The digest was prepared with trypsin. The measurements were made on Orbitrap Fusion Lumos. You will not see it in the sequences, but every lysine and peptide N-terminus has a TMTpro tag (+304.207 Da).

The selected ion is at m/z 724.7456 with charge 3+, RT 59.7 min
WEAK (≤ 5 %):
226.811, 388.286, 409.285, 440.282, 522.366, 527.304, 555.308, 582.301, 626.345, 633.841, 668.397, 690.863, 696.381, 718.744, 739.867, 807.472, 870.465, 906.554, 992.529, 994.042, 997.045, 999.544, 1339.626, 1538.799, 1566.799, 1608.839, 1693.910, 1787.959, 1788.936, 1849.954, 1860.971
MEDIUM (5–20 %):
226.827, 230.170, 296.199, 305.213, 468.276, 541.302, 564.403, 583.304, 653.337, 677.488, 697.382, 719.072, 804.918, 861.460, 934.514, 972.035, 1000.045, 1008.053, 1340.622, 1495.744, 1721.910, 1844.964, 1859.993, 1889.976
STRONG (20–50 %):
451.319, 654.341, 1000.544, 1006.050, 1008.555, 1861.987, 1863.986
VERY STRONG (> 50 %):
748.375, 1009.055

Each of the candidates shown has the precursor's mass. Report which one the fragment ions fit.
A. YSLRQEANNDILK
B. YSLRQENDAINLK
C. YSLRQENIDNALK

Answer: A
b and y ions matched to peaks: 16 for A, 10 for B and 10 for C.

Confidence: secure
Matched peaks:
| m/z | ion |
|---|---|
| 451.319 | y1 |
| 564.403 | y2 |
| 677.488 | y3 |
| 906.554 | y5 |
| 468.276 | b1 |
| 555.308 | b2 |
| 668.397 | b3 |
| 541.302 | b6 2+ |
| 633.841 | b8 2+ |
| 690.863 | b9 2+ |
| 1495.744 | b10 |
| 748.375 | b10 2+ |
| 1608.839 | b11 |
| 804.918 | b11 2+ |
| 1721.910 | b12 |
| 861.460 | b12 2+ |
| 807.472 | b4-NH3 |
| 739.867 | b10-NH3 2+ |
| 440.282 | a1 |
| 1693.910 | a12 |
| 718.744 | precursor-H2O 3+ |
| 719.072 | precursor-NH3 3+ |
| 305.213 | tag ion |